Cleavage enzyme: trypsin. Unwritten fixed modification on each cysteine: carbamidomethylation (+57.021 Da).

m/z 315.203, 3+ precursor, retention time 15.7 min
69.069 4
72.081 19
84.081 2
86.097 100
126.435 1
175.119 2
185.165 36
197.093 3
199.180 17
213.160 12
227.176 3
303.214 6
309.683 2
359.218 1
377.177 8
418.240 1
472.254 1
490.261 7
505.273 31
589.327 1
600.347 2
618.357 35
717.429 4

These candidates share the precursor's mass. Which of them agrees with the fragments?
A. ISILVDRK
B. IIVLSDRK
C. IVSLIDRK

Option B.

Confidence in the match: 99%
Annotation:
303.214,y2+
418.240,y3+
505.273,y4+
618.357,y5+
309.683,y5++
717.429,y6+
359.218,y6++
227.176,b2+
600.347,y5-H2O+
199.180,a2+
185.165,int(IV-CO)
213.160,int(IV)
472.254,int(LSDR)
72.081,imm V
84.081,imm K-NH3
86.097,imm L/I